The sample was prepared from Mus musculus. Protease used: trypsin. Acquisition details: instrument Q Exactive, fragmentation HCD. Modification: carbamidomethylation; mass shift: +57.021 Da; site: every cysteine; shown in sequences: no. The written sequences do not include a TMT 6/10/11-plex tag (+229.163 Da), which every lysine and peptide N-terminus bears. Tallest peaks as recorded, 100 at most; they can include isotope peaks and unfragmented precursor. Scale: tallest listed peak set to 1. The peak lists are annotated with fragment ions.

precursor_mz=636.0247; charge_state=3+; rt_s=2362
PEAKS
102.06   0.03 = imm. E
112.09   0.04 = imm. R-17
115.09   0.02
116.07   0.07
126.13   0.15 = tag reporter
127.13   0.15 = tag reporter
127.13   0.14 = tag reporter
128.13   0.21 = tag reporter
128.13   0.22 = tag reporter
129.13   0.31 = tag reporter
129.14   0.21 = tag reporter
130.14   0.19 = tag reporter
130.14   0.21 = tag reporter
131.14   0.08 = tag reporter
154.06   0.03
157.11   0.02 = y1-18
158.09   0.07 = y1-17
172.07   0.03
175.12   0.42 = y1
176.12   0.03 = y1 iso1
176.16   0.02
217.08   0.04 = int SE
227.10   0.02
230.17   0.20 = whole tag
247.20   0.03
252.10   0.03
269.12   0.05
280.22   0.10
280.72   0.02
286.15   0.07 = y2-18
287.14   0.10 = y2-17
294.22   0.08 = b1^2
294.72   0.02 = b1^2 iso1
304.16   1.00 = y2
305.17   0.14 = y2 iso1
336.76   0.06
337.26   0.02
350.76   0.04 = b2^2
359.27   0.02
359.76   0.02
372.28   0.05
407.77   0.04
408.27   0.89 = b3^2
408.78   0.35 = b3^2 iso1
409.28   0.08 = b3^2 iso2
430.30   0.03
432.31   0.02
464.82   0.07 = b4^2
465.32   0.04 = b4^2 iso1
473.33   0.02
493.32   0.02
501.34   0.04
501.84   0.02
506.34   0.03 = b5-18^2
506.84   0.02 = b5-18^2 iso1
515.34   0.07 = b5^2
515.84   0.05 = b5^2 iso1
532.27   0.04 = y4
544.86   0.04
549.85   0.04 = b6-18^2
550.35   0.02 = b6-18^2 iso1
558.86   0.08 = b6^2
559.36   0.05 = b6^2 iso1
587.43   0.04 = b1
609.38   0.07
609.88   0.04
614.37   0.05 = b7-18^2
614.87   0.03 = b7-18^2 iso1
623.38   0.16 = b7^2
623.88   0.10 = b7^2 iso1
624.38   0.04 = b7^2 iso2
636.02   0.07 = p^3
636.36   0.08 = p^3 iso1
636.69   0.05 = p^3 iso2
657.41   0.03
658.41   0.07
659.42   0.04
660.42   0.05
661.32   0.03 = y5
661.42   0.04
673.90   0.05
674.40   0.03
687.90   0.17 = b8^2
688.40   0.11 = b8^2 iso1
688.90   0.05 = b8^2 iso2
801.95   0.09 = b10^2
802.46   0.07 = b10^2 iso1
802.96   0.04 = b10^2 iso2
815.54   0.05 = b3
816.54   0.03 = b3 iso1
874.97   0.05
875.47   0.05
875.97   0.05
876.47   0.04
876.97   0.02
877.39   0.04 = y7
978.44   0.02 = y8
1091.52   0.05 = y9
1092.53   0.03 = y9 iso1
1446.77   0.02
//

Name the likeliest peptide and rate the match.
- KLDLTSEELDER [almost certain]